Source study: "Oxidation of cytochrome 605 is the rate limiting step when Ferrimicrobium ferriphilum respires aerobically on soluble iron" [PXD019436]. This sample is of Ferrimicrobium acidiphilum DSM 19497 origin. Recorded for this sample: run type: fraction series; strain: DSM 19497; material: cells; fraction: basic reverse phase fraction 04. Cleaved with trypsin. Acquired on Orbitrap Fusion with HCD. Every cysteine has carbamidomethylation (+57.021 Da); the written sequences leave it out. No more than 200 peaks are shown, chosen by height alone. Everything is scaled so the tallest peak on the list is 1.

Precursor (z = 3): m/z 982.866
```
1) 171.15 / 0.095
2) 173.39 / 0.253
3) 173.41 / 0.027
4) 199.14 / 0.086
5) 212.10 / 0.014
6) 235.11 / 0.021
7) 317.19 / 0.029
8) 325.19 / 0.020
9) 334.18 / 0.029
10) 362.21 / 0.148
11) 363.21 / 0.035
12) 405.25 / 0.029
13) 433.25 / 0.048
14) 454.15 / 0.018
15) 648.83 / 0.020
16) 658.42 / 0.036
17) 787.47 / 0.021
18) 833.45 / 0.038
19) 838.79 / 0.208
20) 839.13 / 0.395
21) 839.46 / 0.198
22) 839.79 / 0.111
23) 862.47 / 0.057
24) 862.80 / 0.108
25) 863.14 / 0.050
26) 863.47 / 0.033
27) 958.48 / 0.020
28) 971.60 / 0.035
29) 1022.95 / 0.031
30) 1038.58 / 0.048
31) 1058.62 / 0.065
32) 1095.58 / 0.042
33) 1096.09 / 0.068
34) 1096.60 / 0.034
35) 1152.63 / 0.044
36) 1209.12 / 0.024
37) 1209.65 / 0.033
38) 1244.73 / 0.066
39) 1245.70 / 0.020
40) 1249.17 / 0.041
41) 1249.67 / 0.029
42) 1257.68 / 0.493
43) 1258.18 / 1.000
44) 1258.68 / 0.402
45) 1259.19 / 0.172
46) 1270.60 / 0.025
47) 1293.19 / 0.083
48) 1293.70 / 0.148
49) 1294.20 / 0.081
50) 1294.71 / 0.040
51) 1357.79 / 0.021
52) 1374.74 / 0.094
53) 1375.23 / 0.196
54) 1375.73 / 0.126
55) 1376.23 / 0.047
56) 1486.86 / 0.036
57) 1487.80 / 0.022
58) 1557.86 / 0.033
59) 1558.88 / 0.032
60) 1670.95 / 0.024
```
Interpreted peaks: 171.15 [a2] | 199.14 [b2] | 325.19 [internal PNL] | 334.18 [internal VYA] | 362.21 [b3] | 363.21 [b3 M+1] | 405.25 [a4] | 433.25 [b4] | 658.42 [y6] | 787.47 [y7] | 862.47 [y24+++] | 862.80 [y24+++ M+1] | 863.14 [y24+++ M+2] | 863.47 [y24+++ M+3] | 971.60 [y9] | 1058.62 [y10] | 1095.58 [y20++] | 1096.09 [y20++ M+1] | 1096.60 [y20++ M+2] | 1244.73 [y12] | 1249.17 [y23-NH3++] | 1249.67 [y23-NH3++ M+1] | 1257.68 [y23++] | 1258.18 [y23++ M+1] | 1258.68 [y23++ M+2] | 1259.19 [y23++ M+3] | 1293.19 [y24++] | 1293.70 [y24++ M+1] | 1294.20 [y24++ M+2] | 1294.71 [y24++ M+3] | 1357.79 [y13] | 1374.74 [y25++] | 1486.86 [y14] | 1557.86 [y15] | 1670.95 [y16]
Peptide candidates:
1. VVYAPNLDQEFLAELSVSALEGVLNKK 99%
Modifications: none | Elemental formula: C134H216N32O42 | Explained intensity: 66% | Cleavages seen: 13 of 26 | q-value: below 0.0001 | Protein match: Glucokinase (glkA, A0A0D8FYT2) | Precursor neutral mass: 2945.576 Da | Cleavage: one end was not made by the enzyme | Order taken from the database: P5-L7, D8-F11, S16-V17, A19-L20, G22-K27